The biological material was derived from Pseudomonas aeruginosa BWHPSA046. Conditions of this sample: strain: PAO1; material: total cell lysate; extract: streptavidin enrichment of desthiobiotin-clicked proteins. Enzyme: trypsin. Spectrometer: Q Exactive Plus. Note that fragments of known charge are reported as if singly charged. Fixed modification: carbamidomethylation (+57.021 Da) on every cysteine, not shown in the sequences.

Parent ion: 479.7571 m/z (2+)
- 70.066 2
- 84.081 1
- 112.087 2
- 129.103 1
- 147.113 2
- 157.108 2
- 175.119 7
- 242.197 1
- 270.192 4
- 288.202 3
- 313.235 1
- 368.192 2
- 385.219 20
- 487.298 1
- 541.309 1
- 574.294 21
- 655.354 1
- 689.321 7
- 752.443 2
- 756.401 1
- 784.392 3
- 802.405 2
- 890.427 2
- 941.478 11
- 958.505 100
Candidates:
#1 RLN[+0.9840]GVNER (very high)
Mods: deamidation on N3 | Molecular formula: C38H67N15O14 | Calculated monoisotopic mass: 957.4992 Da | Matched intensity: 87% | Backbone bonds with an ion: 6 of 7 | Measured neutral mass: 957.500 Da | Order taken from the database: G4-V5
Annotation:
958.505 → precursor
574.294 → y5
385.219 → b3
689.321 → y6
175.119 → y1
270.192 → b2
784.392 → b7
802.405 → y7
112.087 → Imm-R-NH3
157.108 → y1-H2O
368.192 → b3-NH3
242.197 → a2
756.401 → a7
655.354 → b6
541.309 → b5